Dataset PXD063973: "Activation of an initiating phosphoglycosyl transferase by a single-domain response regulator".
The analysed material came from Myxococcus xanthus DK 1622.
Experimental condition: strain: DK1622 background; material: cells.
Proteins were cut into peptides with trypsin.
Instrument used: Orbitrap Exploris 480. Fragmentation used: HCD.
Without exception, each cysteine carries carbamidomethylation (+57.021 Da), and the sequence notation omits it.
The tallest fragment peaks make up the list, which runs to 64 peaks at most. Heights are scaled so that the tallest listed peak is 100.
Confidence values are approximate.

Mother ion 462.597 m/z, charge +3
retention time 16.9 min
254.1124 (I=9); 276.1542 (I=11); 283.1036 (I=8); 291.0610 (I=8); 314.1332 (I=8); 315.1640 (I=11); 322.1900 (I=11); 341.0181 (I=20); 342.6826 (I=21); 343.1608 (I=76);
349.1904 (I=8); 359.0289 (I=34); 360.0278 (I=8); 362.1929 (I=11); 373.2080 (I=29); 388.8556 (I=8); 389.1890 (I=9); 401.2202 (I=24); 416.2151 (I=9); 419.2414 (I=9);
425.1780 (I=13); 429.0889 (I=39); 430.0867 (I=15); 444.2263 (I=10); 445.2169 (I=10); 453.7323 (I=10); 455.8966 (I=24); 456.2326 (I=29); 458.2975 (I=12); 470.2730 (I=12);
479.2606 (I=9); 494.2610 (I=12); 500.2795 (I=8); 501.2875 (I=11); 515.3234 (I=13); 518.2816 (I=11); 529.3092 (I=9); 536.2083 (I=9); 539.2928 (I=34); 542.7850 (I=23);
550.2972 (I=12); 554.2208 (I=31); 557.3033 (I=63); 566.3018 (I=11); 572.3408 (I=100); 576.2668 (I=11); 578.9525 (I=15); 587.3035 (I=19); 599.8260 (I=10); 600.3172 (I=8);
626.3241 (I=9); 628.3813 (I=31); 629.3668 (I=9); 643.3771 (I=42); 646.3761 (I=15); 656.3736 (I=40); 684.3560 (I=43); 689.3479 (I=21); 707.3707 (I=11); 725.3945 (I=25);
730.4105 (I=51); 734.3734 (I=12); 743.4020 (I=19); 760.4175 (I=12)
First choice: ARELSVSAGGPLTK, 99%
Mods: none
Formula: C59H104N18O20
Calculated monoisotopic mass: 1384.7674 Da
Share of listed intensity explained: 40%
Bonds covered: 7 of 13
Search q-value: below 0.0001
Species: Myxococcus xanthus
Order not shown by the fragments: A1-L4, P11-K14
Identified fragments: [(315.16, "int VSAG"), (322.19, "y7++"), (456.23, "b10-NH3++"), (458.30, "y4"), (470.27, "b4"), (515.32, "y5"), (529.31, "a5"), (539.29, "b5-H2O"), (557.30, "b5"), (572.34, "y6"), (628.38, "a6"), (643.38, "y7"), (656.37, "b6"), (725.39, "b7-H2O"), (730.41, "y8"), (743.40, "b7")]